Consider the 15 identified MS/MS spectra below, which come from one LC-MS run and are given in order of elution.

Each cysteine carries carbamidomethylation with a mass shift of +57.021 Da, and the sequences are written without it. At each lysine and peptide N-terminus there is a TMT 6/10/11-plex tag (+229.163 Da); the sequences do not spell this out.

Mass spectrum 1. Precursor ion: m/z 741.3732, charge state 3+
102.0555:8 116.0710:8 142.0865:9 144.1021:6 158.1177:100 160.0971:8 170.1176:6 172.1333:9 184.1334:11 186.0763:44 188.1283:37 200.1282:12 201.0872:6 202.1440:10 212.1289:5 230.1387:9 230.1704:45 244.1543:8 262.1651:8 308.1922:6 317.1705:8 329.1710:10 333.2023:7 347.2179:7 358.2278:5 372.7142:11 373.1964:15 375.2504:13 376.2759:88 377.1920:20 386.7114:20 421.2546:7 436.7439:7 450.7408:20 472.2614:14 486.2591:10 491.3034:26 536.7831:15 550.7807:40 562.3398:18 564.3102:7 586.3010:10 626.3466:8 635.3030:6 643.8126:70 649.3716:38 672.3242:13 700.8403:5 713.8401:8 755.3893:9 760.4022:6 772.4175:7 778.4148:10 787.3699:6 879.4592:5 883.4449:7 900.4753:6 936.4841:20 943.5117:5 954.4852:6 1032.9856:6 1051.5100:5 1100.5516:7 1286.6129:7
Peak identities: 376.2759 y(1) +K, 491.3034 y(2) +D, 562.3398 y(3) +A, 649.3716 y(4) +S, 778.4148 y(5) +E, 879.4592 y(6) +T, 936.4841 y(7) +G, 1051.5100 y(8) +D, 358.2278 b(1) +Q, 772.4175 b(4) +REE, 386.7114 b(4) 2+, 900.4753 b(5) +Q, 450.7408 b(5) 2+, 486.2591 b(6) 2+ +A, 1100.5516 b(7) +E, 550.7807 b(7) 2+, 586.3010 b(8) 2+ +A, 1286.6129 b(9) +D, 643.8126 b(9) 2+, 672.3242 b(10) 2+ +G, 787.3699 b(12) 2+ +TE, 760.4022 y(5)-H2O, 626.3466 b(3)-NH3, 755.3893 b(4)-NH3, 883.4449 b(5)-NH3, 954.4852 b(6)-NH3, 635.3030 b(9)-NH3 2+, 713.8401 b(11)-H2O 2+, 201.0872 int(AE), 102.0555 E immonium, 230.1704 intact tag
ID: QREEQAEADGTESADK (99%)

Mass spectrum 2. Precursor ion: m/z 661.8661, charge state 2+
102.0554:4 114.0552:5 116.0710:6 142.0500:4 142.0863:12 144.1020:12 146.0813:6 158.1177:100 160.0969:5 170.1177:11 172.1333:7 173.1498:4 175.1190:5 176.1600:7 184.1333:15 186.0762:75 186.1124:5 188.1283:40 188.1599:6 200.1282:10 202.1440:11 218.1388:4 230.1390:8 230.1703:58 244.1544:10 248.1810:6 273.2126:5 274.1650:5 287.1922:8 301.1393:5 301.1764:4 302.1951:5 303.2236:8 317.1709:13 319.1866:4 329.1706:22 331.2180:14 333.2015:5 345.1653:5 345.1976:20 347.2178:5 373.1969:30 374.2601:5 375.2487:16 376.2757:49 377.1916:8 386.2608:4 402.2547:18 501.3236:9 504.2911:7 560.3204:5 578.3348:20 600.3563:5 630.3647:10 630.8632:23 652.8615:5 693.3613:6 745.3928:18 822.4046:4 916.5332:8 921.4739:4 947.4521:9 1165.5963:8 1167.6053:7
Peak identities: 376.2757 y(1) +K, 578.3348 y(3) +SD, 693.3613 y(4) +D, 822.4046 y(5) +E, 921.4739 y(6) +V, 331.2180 b(1) +T, 402.2547 b(2) +A, 501.3236 b(3) +V, 630.3647 b(4) +E, 745.3928 b(5) +D, 947.4521 b(7) +SD, 560.3204 y(3)-H2O, 303.2236 a(1), 374.2601 a(2), 652.8615 parent-H2O 2+, 102.0554 E immonium, 230.1703 intact tag
ID: TAVEDSDK (99%)

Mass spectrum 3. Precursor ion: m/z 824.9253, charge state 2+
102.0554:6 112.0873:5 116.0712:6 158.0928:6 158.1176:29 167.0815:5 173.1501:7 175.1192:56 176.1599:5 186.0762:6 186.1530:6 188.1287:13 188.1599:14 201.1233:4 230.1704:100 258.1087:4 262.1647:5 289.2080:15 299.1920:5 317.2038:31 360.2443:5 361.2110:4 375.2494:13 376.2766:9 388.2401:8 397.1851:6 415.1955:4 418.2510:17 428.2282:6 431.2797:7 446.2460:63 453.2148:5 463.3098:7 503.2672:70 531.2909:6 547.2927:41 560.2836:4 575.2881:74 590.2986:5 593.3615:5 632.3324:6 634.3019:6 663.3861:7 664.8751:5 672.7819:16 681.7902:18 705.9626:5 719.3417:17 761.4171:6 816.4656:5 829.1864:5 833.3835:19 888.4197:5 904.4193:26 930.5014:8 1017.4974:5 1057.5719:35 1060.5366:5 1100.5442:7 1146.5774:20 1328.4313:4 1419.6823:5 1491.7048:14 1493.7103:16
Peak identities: 175.1192 y(1) +R, 531.2909 y(4) +VQE, 632.3324 y(5) +T, 816.4656 y(7) +AL, 930.5014 y(8) +N, 1146.5774 y(10) +SE, 317.2038 b(1) +S, 388.2401 b(2) +A, 503.2672 b(3) +D, 590.2986 b(4) +S, 719.3417 b(5) +E, 833.3835 b(6) +N, 904.4193 b(7) +A, 1017.4974 b(8) +L, 158.0928 y(1)-NH3, 415.1955 y(3)-NH3, 1100.5442 b(9)-H2O, 289.2080 a(1), 360.2443 a(2), 102.0554 E immonium, 112.0873 R-NH3 immonium, 230.1704 intact tag
ID: SADSENALTVQER (99%)

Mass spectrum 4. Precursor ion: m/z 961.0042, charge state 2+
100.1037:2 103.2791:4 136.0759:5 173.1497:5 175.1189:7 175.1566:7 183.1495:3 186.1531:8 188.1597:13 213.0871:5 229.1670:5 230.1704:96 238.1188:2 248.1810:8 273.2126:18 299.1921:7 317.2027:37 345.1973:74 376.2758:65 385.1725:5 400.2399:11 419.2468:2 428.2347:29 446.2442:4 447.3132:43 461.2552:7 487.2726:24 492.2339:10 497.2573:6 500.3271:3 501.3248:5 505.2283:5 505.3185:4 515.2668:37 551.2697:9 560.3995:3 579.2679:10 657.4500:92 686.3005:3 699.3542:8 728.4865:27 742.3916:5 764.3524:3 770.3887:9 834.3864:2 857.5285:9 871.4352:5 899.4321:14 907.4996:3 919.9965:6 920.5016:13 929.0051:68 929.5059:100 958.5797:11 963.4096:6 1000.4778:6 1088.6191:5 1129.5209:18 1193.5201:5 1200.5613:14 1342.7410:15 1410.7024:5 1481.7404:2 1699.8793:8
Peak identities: 376.2758 y(1) +K, 447.3132 y(2) +A, 560.3995 y(3) +L, 657.4500 y(4) +P, 728.4865 y(5) +A, 857.5285 y(6) +E, 958.5797 y(7) +T, 1342.7410 y(11), 345.1973 b(1) +D, 492.2339 b(2) +M(+15.99), 579.2679 b(3) +S, 834.3864 b(6) +PSA, 1193.5201 b(9) +ETE, 428.2347 b(2)-CH4SO, 515.2668 b(3)-CH4SO, 699.3542 b(5)-CH4SO, 770.3887 b(6)-CH4SO, 899.4321 b(7)-CH4SO, 1000.4778 b(8)-CH4SO, 1129.5209 b(9)-CH4SO, 1200.5613 b(10)-CH4SO, 1410.7024 b(12)-CH4SO, 1481.7404 b(13)-CH4SO, 317.2027 a(1), 551.2697 a(3), 929.0051 parent-CH4SO 2+, 385.1725 int(PSAE), 230.1704 intact tag, 929.5059 parent-CH4SO 2+ 13C
ID: DM(+15.99)SPSAETEAPLAK (99%)

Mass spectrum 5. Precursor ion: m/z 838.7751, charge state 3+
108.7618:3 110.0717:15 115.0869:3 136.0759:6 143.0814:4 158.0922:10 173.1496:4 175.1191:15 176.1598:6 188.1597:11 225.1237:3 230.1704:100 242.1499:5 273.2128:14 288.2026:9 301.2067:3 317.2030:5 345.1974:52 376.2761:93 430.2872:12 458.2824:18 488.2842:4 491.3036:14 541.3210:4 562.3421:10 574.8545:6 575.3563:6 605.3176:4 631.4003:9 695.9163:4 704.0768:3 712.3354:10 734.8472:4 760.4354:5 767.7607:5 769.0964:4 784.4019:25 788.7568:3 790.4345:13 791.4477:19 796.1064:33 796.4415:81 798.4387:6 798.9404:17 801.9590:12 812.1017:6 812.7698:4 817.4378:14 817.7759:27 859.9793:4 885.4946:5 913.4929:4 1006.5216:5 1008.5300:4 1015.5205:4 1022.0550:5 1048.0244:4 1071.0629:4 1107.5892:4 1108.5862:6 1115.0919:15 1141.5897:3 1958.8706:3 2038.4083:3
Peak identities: 376.2761 y(1) +K, 491.3036 y(2) +D, 562.3421 y(3) +A, 791.4477 y(5) +TQ, 574.8545 y(6) 2+ +K, 631.4003 y(7) 2+ +L, 695.9163 y(8) 2+ +E, 760.4354 y(9) 2+ +E, 345.1974 b(1) +D, 458.2824 b(2) +L, 605.3176 b(3) +M(+15.99), 541.3210 b(3)-CH4SO, 784.4019 b(5)-CH4SO, 317.2030 a(1), 430.2872 a(2), 817.4378 parent-CH4SO 3+, 230.1704 intact tag, 575.3563 y(6) 2+ 13C, 817.7759 parent-CH4SO 3+ 13C
ID: DLM(+15.99)QDM(+15.99)EELKTQADK (99%)

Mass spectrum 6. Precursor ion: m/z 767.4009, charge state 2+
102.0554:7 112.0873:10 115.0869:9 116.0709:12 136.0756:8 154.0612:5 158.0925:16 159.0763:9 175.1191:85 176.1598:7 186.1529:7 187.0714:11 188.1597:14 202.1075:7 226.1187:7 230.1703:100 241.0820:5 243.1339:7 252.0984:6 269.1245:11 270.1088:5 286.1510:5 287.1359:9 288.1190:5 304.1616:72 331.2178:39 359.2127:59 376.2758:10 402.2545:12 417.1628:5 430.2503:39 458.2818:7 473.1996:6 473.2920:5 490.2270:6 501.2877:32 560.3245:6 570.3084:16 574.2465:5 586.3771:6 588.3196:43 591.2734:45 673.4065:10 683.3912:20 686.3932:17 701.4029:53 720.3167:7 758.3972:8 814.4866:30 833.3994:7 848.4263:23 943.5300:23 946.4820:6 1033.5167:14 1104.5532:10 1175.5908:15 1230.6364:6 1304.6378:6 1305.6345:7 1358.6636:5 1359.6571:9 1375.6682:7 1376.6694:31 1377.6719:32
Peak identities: 175.1191 y(1) +R, 304.1616 y(2) +E, 490.2270 y(4) +GE, 591.2734 y(5) +T, 720.3167 y(6) +E, 833.3994 y(7) +L, 946.4820 y(8) +L, 1033.5167 y(9) +S, 1104.5532 y(10) +A, 1175.5908 y(11) +A, 359.2127 b(1) +E, 430.2503 b(2) +A, 501.2877 b(3) +A, 588.3196 b(4) +S, 701.4029 b(5) +L, 814.4866 b(6) +L, 943.5300 b(7) +E, 1230.6364 b(10) +TGE, 158.0925 y(1)-NH3, 286.1510 y(2)-H2O, 287.1359 y(2)-NH3, 473.1996 y(4)-NH3, 574.2465 y(5)-NH3, 570.3084 b(4)-H2O, 683.3912 b(5)-H2O, 331.2178 a(1), 402.2545 a(2), 473.2920 a(3), 560.3245 a(4), 673.4065 a(5), 758.3972 parent-H2O 2+, 159.0763 int(AS), 187.0714 int(GE), 243.1339 int(LE), 270.1088 int(ETG-H2O), 288.1190 int(ETG), 417.1628 int(ETGE), 102.0554 E immonium, 112.0873 R-NH3 immonium, 230.1703 intact tag
ID: EAASLLETGEER (99%)

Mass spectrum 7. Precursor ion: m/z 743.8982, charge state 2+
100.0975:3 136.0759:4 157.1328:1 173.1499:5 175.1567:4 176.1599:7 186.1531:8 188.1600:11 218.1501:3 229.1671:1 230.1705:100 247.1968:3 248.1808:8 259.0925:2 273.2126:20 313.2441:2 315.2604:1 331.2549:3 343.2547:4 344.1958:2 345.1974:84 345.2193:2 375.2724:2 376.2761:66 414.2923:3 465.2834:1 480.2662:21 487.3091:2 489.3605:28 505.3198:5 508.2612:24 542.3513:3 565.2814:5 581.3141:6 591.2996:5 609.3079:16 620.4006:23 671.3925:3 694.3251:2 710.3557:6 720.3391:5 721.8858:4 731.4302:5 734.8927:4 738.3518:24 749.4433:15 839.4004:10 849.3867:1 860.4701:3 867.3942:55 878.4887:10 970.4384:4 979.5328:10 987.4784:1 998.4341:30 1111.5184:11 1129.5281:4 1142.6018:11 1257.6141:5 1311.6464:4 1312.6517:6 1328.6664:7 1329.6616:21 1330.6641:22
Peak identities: 376.2761 y(1) +K, 489.3605 y(2) +L, 620.4006 y(3) +M, 749.4433 y(4) +E, 878.4887 y(5) +E, 979.5328 y(6) +T, 1142.6018 y(7) +Y, 345.1974 b(1) +D, 508.2612 b(2) +Y, 609.3079 b(3) +T, 738.3518 b(4) +E, 867.3942 b(5) +E, 998.4341 b(6) +M, 1111.5184 b(7) +L, 731.4302 y(4)-H2O, 860.4701 y(5)-H2O, 591.2996 b(3)-H2O, 720.3391 b(4)-H2O, 849.3867 b(5)-H2O, 480.2662 a(2), 581.3141 a(3), 710.3557 a(4), 839.4004 a(5), 970.4384 a(6), 734.8927 parent-H2O 2+, 259.0925 int(EE), 136.0759 Y immonium, 230.1705 intact tag
ID: DYTEEMLK (99%)

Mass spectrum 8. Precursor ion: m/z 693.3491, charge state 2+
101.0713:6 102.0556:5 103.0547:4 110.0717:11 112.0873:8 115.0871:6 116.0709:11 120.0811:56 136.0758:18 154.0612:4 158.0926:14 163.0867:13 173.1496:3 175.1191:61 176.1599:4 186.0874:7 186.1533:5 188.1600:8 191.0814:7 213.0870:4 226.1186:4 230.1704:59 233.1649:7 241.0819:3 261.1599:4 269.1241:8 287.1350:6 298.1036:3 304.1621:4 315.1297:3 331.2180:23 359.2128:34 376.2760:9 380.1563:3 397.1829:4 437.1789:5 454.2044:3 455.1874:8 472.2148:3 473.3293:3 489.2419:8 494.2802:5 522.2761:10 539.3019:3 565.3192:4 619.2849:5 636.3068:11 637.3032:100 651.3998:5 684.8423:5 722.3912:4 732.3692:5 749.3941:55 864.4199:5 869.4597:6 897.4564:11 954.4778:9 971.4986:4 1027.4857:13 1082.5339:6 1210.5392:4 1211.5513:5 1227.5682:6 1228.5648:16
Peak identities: 175.1191 y(1) +R, 304.1621 y(2) +E, 489.2419 y(4) +GQ, 636.3068 y(5) +F, 749.3941 y(6) +L, 864.4199 y(7) +D, 1027.4857 y(8) +Y, 359.2128 b(1) +E, 522.2761 b(2) +Y, 637.3032 b(3) +D, 897.4564 b(5) +LF, 954.4778 b(6) +G, 1082.5339 b(7) +Q, 158.0926 y(1)-NH3, 287.1350 y(2)-NH3, 472.2148 y(4)-NH3, 331.2180 a(1), 494.2802 a(2), 869.4597 a(5), 684.8423 parent-NH3 2+, 186.0874 int(GQ), 233.1649 int(LF-CO), 261.1599 int(LF), 315.1297 int(GQE), 101.0713 Q immonium, 102.0556 E immonium, 112.0873 R-NH3 immonium, 120.0811 F immonium, 136.0758 Y immonium, 230.1704 intact tag
ID: EYDLFGQER (99%)

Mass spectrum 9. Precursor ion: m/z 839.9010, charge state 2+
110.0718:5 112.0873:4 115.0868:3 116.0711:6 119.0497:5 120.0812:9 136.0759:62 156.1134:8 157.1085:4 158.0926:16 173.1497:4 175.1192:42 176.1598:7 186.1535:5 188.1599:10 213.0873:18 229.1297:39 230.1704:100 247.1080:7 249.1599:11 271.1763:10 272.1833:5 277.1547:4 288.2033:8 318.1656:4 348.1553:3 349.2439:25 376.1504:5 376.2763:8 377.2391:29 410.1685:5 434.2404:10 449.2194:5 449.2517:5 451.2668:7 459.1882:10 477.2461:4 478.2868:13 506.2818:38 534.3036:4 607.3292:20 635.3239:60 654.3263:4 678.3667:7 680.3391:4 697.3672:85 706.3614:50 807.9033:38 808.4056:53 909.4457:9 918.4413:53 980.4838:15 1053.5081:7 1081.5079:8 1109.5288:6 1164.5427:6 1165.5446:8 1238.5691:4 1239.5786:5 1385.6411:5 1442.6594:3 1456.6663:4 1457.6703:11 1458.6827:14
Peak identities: 175.1192 y(1) +R, 288.2033 y(2) +L, 451.2668 y(3) +Y, 377.2391 b(1) +F, 506.2818 b(2) +E, 635.3239 b(3) +E, 706.3614 b(4) +A, 918.4413 b(6) +PD, 1081.5079 b(7) +Y, 157.1085 y(1)-H2O, 158.0926 y(1)-NH3, 271.1763 y(2)-NH3, 434.2404 y(3)-NH3, 534.3036 y(4)-CH4SO, 697.3672 y(5)-CH4SO, 909.4457 y(7)-CH4SO, 980.4838 y(8)-CH4SO, 1109.5288 y(9)-CH4SO, 1238.5691 y(10)-CH4SO, 1164.5427 b(8)-CH4SO, 349.2439 a(1), 478.2868 a(2), 607.3292 a(3), 678.3667 a(4), 1053.5081 a(7), 807.9033 parent-CH4SO 2+, 213.0873 int(PD), 249.1599 int(YL-CO), 277.1547 int(YL), 376.1504 int(PDY), 112.0873 R-NH3 immonium, 120.0812 F immonium, 136.0759 Y immonium, 230.1704 intact tag, 808.4056 parent-CH4SO 2+ 13C, 1165.5446 b(8)-CH4SO 13C, 1239.5786 y(10)-CH4SO 13C
ID: FEEAPDYM(+15.99)YLR (99%)

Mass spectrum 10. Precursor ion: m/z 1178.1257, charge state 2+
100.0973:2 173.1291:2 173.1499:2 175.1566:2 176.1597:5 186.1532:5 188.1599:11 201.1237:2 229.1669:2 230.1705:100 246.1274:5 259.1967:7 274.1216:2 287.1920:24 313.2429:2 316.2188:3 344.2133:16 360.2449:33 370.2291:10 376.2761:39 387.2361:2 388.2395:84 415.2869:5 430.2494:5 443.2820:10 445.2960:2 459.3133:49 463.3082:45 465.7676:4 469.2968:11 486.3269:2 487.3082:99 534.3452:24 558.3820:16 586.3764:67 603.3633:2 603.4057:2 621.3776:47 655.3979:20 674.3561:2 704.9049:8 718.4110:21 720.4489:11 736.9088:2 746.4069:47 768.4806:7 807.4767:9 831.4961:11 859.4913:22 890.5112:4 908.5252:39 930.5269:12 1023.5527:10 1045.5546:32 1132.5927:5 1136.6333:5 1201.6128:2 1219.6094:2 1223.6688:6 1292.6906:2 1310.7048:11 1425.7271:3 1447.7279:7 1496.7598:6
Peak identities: 376.2761 y(1) +K, 463.3082 y(2) +S, 534.3452 y(3) +A, 621.3776 y(4) +S, 720.4489 y(5) +V, 807.4767 y(6) +S, 908.5252 y(7) +T, 1023.5527 y(8) +D, 1136.6333 y(9) +L, 1223.6688 y(10) +S, 1310.7048 y(11) +S, 1425.7271 y(12) +D, 1496.7598 y(13) +A, 287.1920 b(1) +G, 388.2395 b(2) +T, 487.3082 b(3) +V, 586.3764 b(4) +V, 746.4069 b(5) +C, 859.4913 b(6) +L, 930.5269 b(7) +A, 1045.5546 b(8) +D, 1132.5927 b(9) +S, 1219.6094 b(10) +S, 1447.7279 b(12) +LD, 445.2960 y(2)-H2O, 603.3633 y(4)-H2O, 890.5112 y(7)-H2O, 1292.6906 y(11)-H2O, 370.2291 b(2)-H2O, 469.2968 b(3)-H2O, 1201.6128 b(10)-H2O, 259.1967 a(1), 360.2449 a(2), 459.3133 a(3), 558.3820 a(4), 718.4110 a(5), 831.4961 a(6), 173.1291 int(TV-CO), 201.1237 int(TV), 246.1274 int(CL-CO), 274.1216 int(CL), 230.1705 intact tag
ID: GTVVCLADSSLDTSVSASK (99%)

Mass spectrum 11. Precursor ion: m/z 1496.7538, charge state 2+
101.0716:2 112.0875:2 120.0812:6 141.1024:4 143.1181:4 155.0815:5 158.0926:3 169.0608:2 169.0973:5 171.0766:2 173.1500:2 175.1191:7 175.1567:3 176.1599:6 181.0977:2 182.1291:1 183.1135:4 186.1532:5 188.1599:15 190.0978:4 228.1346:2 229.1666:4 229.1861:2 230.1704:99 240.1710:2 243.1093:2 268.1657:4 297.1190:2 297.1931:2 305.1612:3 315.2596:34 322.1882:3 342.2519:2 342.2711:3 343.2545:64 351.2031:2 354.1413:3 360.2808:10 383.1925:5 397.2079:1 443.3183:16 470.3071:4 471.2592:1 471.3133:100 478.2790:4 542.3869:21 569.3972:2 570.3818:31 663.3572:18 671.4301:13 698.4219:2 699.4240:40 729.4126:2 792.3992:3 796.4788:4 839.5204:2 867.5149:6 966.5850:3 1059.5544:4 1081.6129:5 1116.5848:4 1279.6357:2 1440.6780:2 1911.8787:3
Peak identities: 175.1191 y(1) +R, 322.1882 y(2) +F, 478.2790 y(4) +GV, 663.3572 y(6) +GQ, 792.3992 y(7) +E, 1059.5544 y(10) +PGI, 1116.5848 y(11) +G, 1279.6357 y(12) +Y, 343.2545 b(1) +L, 471.3133 b(2) +Q, 570.3818 b(3) +V, 699.4240 b(4) +E, 796.4788 b(5) +P, 867.5149 b(6) +A, 966.5850 b(7) +V, 1081.6129 b(8) +D, 158.0926 y(1)-NH3, 305.1612 y(2)-NH3, 315.2596 a(1), 443.3183 a(2), 542.3869 a(3), 671.4301 a(4), 839.5204 a(6), 141.1024 int(PA-CO), 155.0815 int(GP), 169.0973 int(PA), 228.1346 int(QV), 243.1093 int(GQG), 268.1657 int(PAV), 383.1925 int(PAVD), 397.2079 int(VEPA), 101.0716 Q immonium, 112.0875 R-NH3 immonium, 120.0812 F immonium, 230.1704 intact tag
ID: LQVEPAVDTSGVQCYGPGIEGQGVFR (99%)

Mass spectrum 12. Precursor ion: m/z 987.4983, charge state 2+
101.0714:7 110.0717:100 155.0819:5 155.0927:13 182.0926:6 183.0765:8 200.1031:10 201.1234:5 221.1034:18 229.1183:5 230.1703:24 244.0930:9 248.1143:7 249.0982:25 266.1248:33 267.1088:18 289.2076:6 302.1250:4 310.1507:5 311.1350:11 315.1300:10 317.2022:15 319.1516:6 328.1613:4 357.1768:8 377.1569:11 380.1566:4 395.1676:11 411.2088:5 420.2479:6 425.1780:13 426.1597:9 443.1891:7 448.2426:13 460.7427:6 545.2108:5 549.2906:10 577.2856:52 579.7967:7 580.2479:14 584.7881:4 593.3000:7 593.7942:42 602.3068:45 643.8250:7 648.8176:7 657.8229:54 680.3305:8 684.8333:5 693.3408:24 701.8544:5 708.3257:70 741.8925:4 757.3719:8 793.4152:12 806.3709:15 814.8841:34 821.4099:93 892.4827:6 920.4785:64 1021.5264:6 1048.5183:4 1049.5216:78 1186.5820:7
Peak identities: 317.2022 b(1) +S, 448.2426 b(2) +M, 577.2856 b(3) +E, 708.3257 b(4) +M, 821.4099 b(5) +L, 920.4785 b(6) +V, 1049.5216 b(7) +E, 1186.5820 b(8) +H, 593.7942 b(8) 2+, 657.8229 b(9) 2+ +Q, 693.3408 b(10) 2+ +A, 757.3719 b(11) 2+ +Q, 814.8841 b(12) 2+ +D, 584.7881 b(8)-H2O 2+, 648.8176 b(9)-H2O 2+, 684.8333 b(10)-NH3 2+, 806.3709 b(12)-NH3 2+, 289.2076 a(1), 420.2479 a(2), 549.2906 a(3), 680.3305 a(4), 793.4152 a(5), 892.4827 a(6), 1021.5264 a(7), 200.1031 int(QA), 201.1234 int(VE-CO), 229.1183 int(VE), 244.0930 int(QD), 249.0982 int(EH-H2O), 266.1248 int(HQ), 267.1088 int(EH), 315.1300 int(AQD), 328.1613 int(QAQ), 357.1768 int(QDI), 377.1569 int(EHQ-H2O), 395.1676 int(EHQ), 443.1891 int(QAQD), 101.0714 Q immonium, 110.0717 H immonium, 230.1703 intact tag
ID: SMEMLVEHQAQDILT (99%)

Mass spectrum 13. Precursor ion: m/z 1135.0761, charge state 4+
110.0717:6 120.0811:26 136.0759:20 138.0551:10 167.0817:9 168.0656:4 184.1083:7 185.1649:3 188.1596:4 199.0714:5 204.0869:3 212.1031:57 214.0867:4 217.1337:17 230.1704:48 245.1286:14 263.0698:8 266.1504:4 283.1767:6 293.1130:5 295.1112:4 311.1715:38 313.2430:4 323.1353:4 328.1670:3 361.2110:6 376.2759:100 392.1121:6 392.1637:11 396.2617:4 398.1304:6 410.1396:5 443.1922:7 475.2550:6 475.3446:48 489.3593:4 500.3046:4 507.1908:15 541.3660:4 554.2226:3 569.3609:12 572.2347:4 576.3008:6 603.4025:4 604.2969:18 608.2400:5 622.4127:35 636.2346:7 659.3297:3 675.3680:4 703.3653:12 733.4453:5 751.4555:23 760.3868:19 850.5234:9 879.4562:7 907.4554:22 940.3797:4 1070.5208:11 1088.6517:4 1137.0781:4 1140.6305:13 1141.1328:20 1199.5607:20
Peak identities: 376.2759 y(1) +K, 475.3446 y(2) +V, 622.4127 y(3) +F, 751.4555 y(4) +E, 850.5234 y(5) +V, 1140.6305 y(15) 2+, 361.2110 b(1) +M, 475.2550 b(2) +N, 604.2969 b(3) +E, 703.3653 b(4) +V, 760.3868 b(5) +G, 907.4554 b(6) +F, 1070.5208 b(7) +Y, 1199.5607 b(8) +E, 733.4453 y(4)-H2O, 576.3008 a(3), 675.3680 a(4), 879.4562 a(6), 184.1083 int(PN-CO), 212.1031 int(PN), 217.1337 int(PF-CO), 245.1286 int(PF), 263.0698 int(M(+15.99)D), 293.1130 int(YE), 295.1112 int(FM(+15.99)), 311.1715 int(PNV), 392.1121 int(M(+15.99)DE), 392.1637 int(PFM(+15.99)), 410.1396 int(FM(+15.99)D), 507.1908 int(PFM(+15.99)D), 569.3609 int(PNK), 636.2346 int(PFM(+15.99)DE), 120.0811 F immonium, 136.0759 Y immonium, 230.1704 intact tag, 1141.1328 y(15) 2+ 13C
ID: MNEVGFYEPFM(+15.99)DEPNVIPNKPYTEEELVEFVK (90%)

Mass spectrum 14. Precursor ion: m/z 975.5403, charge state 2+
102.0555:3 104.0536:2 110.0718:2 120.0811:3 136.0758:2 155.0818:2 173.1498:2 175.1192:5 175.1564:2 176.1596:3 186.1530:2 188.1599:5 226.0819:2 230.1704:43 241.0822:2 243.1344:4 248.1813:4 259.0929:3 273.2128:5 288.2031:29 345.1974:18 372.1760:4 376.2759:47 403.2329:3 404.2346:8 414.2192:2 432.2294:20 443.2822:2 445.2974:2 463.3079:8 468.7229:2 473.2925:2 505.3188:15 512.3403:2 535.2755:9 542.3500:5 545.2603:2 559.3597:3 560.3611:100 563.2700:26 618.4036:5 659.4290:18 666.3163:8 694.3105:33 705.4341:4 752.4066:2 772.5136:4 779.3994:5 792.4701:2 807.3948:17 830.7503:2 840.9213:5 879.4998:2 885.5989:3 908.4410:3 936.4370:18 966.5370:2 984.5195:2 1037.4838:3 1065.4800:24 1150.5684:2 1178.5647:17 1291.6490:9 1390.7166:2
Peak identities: 376.2759 y(1) +K, 463.3079 y(2) +S, 560.3611 y(3) +P, 659.4290 y(4) +V, 772.5136 y(5) +L, 885.5989 y(6) +L, 345.1974 b(1) +D, 432.2294 b(2) +S, 563.2700 b(3) +M, 694.3105 b(4) +M, 807.3948 b(5) +I, 936.4370 b(6) +E, 1065.4800 b(7) +E, 1178.5647 b(8) +L, 1291.6490 b(9) +L, 1390.7166 b(10) +V, 445.2974 y(2)-H2O, 542.3500 y(3)-H2O, 414.2192 b(2)-H2O, 545.2603 b(3)-H2O, 404.2346 a(2), 535.2755 a(3), 666.3163 a(4), 779.3994 a(5), 908.4410 a(6), 1037.4838 a(7), 1150.5684 a(8), 966.5370 parent-H2O 2+, 241.0822 int(EE-H2O), 243.1344 int(IE), 259.0929 int(EE), 372.1760 int(IEE), 102.0555 E immonium, 104.0536 M immonium, 230.1704 intact tag
ID: DSMMIEELLVPSK (99%)

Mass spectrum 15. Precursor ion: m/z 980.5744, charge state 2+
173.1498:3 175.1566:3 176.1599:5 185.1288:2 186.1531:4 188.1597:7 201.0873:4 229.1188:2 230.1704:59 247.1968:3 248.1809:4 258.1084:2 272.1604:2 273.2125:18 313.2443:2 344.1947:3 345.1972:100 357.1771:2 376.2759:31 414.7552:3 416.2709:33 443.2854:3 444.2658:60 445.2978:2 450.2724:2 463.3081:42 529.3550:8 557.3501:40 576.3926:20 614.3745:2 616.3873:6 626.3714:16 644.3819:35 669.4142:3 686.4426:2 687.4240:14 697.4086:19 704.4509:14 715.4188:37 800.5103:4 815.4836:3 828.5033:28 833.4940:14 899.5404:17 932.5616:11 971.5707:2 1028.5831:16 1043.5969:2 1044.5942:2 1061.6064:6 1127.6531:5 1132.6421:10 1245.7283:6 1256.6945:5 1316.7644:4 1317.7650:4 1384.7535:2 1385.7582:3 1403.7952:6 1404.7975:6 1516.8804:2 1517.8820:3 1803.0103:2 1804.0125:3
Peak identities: 376.2759 y(1) +K, 463.3081 y(2) +S, 576.3926 y(3) +L, 704.4509 y(4) +Q, 833.4940 y(5) +E, 932.5616 y(6) +V, 1061.6064 y(7) +E, 1132.6421 y(8) +A, 1245.7283 y(9) +L, 1316.7644 y(10) +A, 1403.7952 y(11) +S, 1516.8804 y(12) +L, 345.1972 b(1) +D, 444.2658 b(2) +V, 557.3501 b(3) +L, 644.3819 b(4) +S, 715.4188 b(5) +A, 828.5033 b(6) +L, 899.5404 b(7) +A, 1028.5831 b(8) +E, 1127.6531 b(9) +V, 1256.6945 b(10) +E, 1384.7535 b(11) +Q, 445.2978 y(2)-H2O, 686.4426 y(4)-H2O, 687.4240 y(4)-NH3, 815.4836 y(5)-H2O, 1043.5969 y(7)-H2O, 626.3714 b(4)-H2O, 697.4086 b(5)-H2O, 416.2709 a(2), 529.3550 a(3), 616.3873 a(4), 800.5103 a(6), 971.5707 parent-H2O 2+, 185.1288 int(AL), 201.0873 int(AE), 229.1188 int(EV), 258.1084 int(EQ), 272.1604 int(LSA), 357.1771 int(VEQ), 230.1704 intact tag, 1044.5942 y(7)-H2O 13C, 1317.7650 y(10) 13C, 1385.7582 b(11) 13C, 1404.7975 y(11) 13C, 1517.8820 y(12) 13C
ID: DVLSALAEVEQLSK (99%)

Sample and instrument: Organism of origin: Mus musculus. Proteome profiling of tibialis anterior muscle from wild-type C57BL/6 mice and two dystrophin-deficient Duchenne muscular dystrophy models (mdx and mdx52) at three ages, with three mice per group. Each age was analysed as one TMT10 set containing all three genotypes, then fractionated by peptide isoelectric focusing. The sample: strain: C57BL/6 background; material: tibialis anterior muscle; health: mixed: healthy and Duchenne muscular dystrophy models; multiplexed genotypes: wild type, mdx, mdx52 (3 mice each); fraction: IEF fraction 22. Protease: trypsin. The fragmentation method was HCD, and the measurements were made on Q Exactive.